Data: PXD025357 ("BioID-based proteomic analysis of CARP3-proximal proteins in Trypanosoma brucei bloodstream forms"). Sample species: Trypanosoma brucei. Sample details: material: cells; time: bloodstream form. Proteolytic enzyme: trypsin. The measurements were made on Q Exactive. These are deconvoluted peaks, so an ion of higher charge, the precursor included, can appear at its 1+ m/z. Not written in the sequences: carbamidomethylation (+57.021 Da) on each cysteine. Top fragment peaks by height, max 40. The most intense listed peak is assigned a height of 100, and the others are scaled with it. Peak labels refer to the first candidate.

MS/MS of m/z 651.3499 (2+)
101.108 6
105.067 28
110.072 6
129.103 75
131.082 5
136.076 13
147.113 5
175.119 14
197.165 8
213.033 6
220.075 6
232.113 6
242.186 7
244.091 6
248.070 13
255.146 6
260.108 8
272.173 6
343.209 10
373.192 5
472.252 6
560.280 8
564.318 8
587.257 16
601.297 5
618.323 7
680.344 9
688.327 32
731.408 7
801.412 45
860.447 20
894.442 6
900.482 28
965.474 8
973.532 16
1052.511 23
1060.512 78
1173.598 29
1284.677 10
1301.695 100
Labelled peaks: y1 175.12, y2 272.17, y3 343.21, y4 472.25, y5 601.30, y6 688.33, y7 801.41, y8 900.48, y9 1060.51, y10 1173.60, b2 242.19, y2-NH3 255.15, a1 101.11, precursor 1301.70, internal LCV 373.19
Likeliest peptide: KLCVLSEEAPR, probability 0.99
PTMs: only the fixed ones
Chemical formula: C55H96N16O18S
Share of listed intensity explained: 54%